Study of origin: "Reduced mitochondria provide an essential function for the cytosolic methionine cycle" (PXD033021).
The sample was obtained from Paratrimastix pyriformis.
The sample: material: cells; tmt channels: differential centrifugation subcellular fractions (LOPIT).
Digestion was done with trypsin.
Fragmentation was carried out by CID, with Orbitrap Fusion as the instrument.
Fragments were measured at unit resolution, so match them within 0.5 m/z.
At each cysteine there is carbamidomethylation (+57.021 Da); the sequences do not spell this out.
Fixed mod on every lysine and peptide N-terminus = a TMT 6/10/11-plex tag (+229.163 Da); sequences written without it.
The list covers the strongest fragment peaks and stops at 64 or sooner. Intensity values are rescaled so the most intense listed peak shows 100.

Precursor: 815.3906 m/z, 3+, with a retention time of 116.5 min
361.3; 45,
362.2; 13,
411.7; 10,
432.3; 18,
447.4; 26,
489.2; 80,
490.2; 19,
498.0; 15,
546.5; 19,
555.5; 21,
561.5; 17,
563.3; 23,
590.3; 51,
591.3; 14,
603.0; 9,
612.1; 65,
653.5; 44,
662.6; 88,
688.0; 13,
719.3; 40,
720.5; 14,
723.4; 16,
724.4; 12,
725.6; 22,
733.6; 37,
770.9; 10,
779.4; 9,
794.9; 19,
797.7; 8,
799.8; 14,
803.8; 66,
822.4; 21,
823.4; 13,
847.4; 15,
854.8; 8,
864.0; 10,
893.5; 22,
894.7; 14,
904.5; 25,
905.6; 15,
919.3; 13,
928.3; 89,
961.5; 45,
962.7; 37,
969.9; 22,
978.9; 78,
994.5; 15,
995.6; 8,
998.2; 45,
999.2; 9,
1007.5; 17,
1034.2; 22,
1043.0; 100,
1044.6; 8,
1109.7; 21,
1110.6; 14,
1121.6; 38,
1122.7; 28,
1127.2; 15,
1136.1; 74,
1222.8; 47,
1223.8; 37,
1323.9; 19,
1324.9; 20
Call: YAVCVATDLTCGGQETGAWR 99%
Molecular formula: C101[13C]4H163N28[15N]O34S2
Intensity explained: 70%
Backbone bonds with an ion: 16 of 19
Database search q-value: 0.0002
Protein: Narbonolide/10-deoxymethynolide synthase PikA1 (PAPYR_8948, A0ABQ8U9J5)
Location: 6838-6857
Species: Paratrimastix pyriformis
Observed mass: 2443.150 Da
Peak assignments:
361.3,y2
432.3,y3
489.2,y4
590.3,y5
719.3,y6
847.4,y7
904.5,y8
961.5,y9
1121.6,y10
561.5,y10++
612.1,y11++
563.3,b3
723.4,b4
822.4,b5
893.5,b6
994.5,b7
1109.7,b8
1323.9,b10
662.6,b10++
770.9,b12++
799.8,b13++
928.3,b15++
978.9,b16++
1043.0,b18++
653.5,b10-H2O++
733.6,b11-H2O++
998.2,b17-H2O++
1222.8,b9 or y11
362.2,y2 isotope
490.2,y4 isotope
591.3,y5 isotope
720.5,y6 isotope
823.4,b5 isotope
894.7,b6 isotope
905.6,y8 isotope
995.6,b7 isotope
1110.6,b8 isotope
1122.7,y10 isotope